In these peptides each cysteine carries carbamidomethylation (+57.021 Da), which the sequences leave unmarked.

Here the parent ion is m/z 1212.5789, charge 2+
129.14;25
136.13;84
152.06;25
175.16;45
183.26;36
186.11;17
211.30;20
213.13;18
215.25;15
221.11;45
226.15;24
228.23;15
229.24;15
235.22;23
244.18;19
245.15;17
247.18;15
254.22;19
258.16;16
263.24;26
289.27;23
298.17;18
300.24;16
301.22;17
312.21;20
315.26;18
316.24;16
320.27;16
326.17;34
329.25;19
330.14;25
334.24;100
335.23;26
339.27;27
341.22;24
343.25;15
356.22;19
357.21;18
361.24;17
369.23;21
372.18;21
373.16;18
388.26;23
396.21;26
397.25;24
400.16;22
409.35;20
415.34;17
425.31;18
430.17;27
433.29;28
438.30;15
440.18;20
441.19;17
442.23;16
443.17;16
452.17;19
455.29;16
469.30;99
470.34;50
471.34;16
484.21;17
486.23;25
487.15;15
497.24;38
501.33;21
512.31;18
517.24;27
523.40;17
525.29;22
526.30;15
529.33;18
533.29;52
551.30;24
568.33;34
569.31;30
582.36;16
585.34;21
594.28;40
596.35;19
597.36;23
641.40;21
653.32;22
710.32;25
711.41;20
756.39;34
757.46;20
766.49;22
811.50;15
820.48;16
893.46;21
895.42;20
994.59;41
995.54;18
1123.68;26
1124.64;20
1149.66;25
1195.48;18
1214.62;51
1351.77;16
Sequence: YGLYVVDEANIETHGM(ox)VPMNR
Certainty: 50%
Also possible: YGLYVVDEANIETHGMVPM(ox)NR (confidence 40%)
Protein: Beta-galactosidase (lacZ, Q8X685) | Location: 406-426 | Organism: Escherichia coli | Observed mass: 2423.143 Da
Peak identities under the best match: b3 = 334.24, a4 = 469.30, b2 = 221.11, y1 = 175.16, y10^2 = 594.28, b4 = 497.24, a5 = 568.33, y4 = 517.24, y2 = 289.27, b5 = 596.35, y7 = 820.48

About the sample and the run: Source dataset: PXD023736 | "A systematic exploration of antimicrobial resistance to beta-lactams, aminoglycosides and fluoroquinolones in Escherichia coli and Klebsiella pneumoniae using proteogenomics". The sample derives from Escherichia coli. Sample details: material: cell pellet; medium: Mueller-Hinton II broth; time: overnight culture. The digest was prepared with trypsin. MS/MS on Orbitrap Fusion Lumos, fragmentation by HCD. The fragment scans are low resolution (about ±0.5 m/z).